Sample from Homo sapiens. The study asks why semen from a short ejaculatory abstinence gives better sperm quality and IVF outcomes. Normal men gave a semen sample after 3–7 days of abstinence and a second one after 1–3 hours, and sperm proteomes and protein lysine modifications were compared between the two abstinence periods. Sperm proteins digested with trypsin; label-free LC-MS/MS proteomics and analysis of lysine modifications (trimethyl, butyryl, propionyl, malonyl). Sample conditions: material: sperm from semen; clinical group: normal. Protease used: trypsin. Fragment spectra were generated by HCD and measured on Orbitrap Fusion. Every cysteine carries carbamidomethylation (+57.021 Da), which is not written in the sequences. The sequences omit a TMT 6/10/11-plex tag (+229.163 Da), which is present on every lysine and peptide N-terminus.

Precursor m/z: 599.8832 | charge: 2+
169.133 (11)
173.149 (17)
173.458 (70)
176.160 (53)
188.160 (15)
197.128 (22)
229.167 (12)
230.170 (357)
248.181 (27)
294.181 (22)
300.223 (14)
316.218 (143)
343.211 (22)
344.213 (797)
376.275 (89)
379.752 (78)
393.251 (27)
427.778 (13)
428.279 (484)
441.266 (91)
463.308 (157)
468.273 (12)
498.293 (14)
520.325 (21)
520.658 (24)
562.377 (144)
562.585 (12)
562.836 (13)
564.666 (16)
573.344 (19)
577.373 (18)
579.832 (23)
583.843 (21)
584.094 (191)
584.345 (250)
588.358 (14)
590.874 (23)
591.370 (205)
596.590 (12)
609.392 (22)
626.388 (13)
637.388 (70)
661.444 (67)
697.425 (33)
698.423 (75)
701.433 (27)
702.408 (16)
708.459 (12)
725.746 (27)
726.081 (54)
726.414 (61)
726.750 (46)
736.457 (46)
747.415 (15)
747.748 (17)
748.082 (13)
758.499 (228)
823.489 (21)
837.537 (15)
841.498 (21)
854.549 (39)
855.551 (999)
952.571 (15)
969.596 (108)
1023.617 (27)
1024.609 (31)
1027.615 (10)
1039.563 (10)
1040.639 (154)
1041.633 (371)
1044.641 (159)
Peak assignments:
376.275: y_1+ +K
463.308: y_2+ +S
562.377: y_3+ +V
661.444: y_4+ +V
758.499: y_5+ +P
379.752: y_5++
855.551: y_6+ +P
428.279: y_6++
344.213: b_1+ +N
441.266: b_2+ +P
637.388: b_4+ +PV
736.457: b_5+ +V
823.489: b_6+ +S
837.537: y_6-H2O+
316.218: a_1+
609.392: a_4+
708.459: a_5+
590.874: prec-H2O++
591.370: prec-NH3++
169.133: PV-CO internal
197.128: PV internal
294.181: PPV internal
393.251: PPVV internal
230.170: cleaved tag
Interpretation: NPPVVSK, near certain
Modifications: only the fixed ones
Precursor error: +2.6 ppm
Backbone bonds with an ion: 6 of 6
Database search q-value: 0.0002
Protein's organism: Homo sapiens
Order not fixed by the main ion series: none